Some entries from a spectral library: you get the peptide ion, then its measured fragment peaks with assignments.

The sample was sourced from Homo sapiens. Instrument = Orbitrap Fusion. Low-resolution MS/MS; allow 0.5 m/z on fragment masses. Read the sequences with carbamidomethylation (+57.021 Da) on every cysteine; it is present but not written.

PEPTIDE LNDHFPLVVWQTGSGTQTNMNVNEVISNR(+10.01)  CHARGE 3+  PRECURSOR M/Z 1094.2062
159.07 48 imm W
185.09 37 y1
225.08 20
298.14 27
299.12 21 y2
315.14 20 a3
384.15 47
385.16 37
386.23 91 y3
387.17 21 y3 M+1
470.24 21
480.30 29 b4
481.17 24
497.29 30
498.26 21
499.32 50 y4
500.19 24
514.24 31
598.33 35 y5
599.34 41
627.27 81 b5
628.29 33 b5 M+1
837.39 32 b7
838.38 25
841.44 74 y7
842.47 32 y7 M+1
888.36 21
905.27 31
908.56 30
909.54 24
936.44 65 b8
937.41 35 b8 M+1
940.48 32 y8
996.68 30
1008.44 24
1009.40 21
1035.54 72 b9
1036.50 75
1037.47 33
1054.53 73 y9
1055.59 31 y9 M+1
1076.51 30
1085.25 23
1105.46 100
1106.44 62
1178.47 20
1185.51 42 y10
1186.55 25 y10 M+1
1218.52 30
1221.53 33 b10
1222.54 23
1288.57 22
1299.49 43 y11
1300.51 35 y11 M+1
1301.60 21
1350.66 20
1400.57 60 y12
1401.56 41 y12 M+1
1402.67 28
1528.67 22 y13
1688.69 36
1689.77 43
1690.80 58
1691.78 30
Confidence: 0.99

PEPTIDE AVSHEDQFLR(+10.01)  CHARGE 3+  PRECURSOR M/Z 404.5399
120.08 100 imm F
121.12 16
122.11 7
129.13 19
130.12 12
136.06 13
137.16 17
143.14 67 a2
144.11 8
147.11 14
152.07 7
155.10 10
157.07 8
159.07 10
166.00 9
167.07 21
171.08 9 b2
173.13 7
175.07 16
183.17 9
185.16 37 y1
186.12 11
195.08 11
197.12 18
207.10 7
208.11 16
225.09 42
226.07 7
231.12 42
232.15 8
233.21 8
234.33 7
239.14 8
242.17 8
249.12 13
251.09 8
260.15 7
267.15 9
280.23 15 y2-H2O
288.21 18
298.22 18 y2
348.31 7
354.11 7
359.21 12
445.24 11 y3
468.28 14
469.24 9
477.65 12 y7++
478.41 9
486.19 11
514.26 10 b9++
531.29 7
532.32 14
556.29 21 y4-NH3
557.32 7 y4-NH3 M+1
573.37 26 y4
574.35 9 y4 M+1
598.29 10
599.35 10
688.35 19 y5
689.37 8 y5 M+1
799.39 7 y6-H2O
817.38 37 y6
818.37 18 y6 M+1
Confidence: 0.99

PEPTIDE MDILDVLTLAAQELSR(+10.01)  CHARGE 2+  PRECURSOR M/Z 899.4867
185.15 14 y1
199.12 6
201.12 9
215.11 7
219.16 6 a2
227.16 6
229.12 11 b2-H2O
247.07 43 b2
248.06 6
272.13 12 y2
328.20 15
329.18 7
342.20 20 b3-H2O
343.23 5
346.14 7
360.10 41 b3
361.13 10 b3 M+1
385.23 13 y3
413.27 7
441.23 12
443.23 9
457.26 17
461.15 10
473.25 8 b4
475.22 7
514.30 12 y4
524.38 7
542.33 7
556.31 12 y10++
557.29 8
570.26 6 b5-H2O
574.29 12
575.26 6
588.32 17 b5
589.32 9 b5 M+1
642.35 21 y5
643.37 7 y5 M+1
669.38 8 b6-H2O
687.35 12 b6
688.29 7 b6 M+1
713.41 41 y6
714.36 17 y6 M+1
750.41 10
783.69 6
784.42 73 y7
785.39 34 y7 M+1
786.43 7
998.54 97 y9
999.53 60 y9 M+1
1000.53 14
1093.62 6 y10-H2O
1111.61 100 y10
1112.58 66 y10 M+1
1113.58 18
1210.68 30 y11
1211.66 26 y11 M+1
1212.63 7
1308.64 6 y12-NH3
1325.68 52 y12
1326.68 44 y12 M+1
1327.67 13
1438.71 18 y13
1439.72 19 y13 M+1
1440.74 7
Confidence: 0.99